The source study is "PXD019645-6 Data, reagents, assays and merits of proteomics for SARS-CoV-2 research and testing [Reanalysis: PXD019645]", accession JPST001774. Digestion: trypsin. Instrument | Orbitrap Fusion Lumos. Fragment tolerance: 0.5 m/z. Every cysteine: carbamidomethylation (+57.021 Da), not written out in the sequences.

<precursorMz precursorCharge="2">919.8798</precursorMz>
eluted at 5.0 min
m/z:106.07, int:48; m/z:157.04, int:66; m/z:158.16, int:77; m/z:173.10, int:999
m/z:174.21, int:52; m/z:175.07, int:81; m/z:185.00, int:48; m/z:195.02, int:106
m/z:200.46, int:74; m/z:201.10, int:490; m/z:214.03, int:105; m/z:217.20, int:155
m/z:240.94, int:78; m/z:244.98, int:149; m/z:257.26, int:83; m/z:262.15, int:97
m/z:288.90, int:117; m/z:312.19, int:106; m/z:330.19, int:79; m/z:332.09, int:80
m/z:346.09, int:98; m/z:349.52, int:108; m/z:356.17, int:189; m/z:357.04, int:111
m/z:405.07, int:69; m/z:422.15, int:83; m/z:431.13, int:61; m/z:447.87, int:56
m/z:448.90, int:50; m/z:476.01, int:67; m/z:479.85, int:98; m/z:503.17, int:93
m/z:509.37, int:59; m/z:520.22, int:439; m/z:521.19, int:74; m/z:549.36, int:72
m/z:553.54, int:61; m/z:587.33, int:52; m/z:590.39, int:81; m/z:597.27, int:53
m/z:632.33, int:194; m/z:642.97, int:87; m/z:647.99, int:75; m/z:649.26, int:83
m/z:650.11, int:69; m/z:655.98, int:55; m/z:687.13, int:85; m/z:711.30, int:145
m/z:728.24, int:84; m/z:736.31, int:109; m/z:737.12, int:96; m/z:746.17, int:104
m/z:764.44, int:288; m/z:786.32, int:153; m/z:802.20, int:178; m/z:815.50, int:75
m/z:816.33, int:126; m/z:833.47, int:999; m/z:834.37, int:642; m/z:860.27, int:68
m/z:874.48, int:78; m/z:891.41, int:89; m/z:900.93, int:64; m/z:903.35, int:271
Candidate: SLETDEEDSPSEGNSSR
Estimated probability: 0.99
Not ruled out: none
Mods: none
Precursor error: +0.0 ppm
Explained intensity: 58%
Cleavages seen: 9 of 16
Neutral mass: 1837.745 Da
Marked peaks: 175.07 = y1 | 262.15 = y2 | 520.22 = y5 | 649.26 = y6 | 736.31 = y7 | 833.47 = y8 | 201.10 = b2 | 330.19 = b3 | 431.13 = b4 | 157.04 = y1-18 | 158.16 = y1-17 | 332.09 = y3-17 | 503.17 = y5-17 | 632.33 = y6-17 | 815.50 = y8-18 | 816.33 = y8-17 | 903.35 = y9-17 | 312.19 = b3-18 | 786.32 = b7-18 | 173.10 = a2 | 521.19 = y5 M+1 | 834.37 = y8 M+1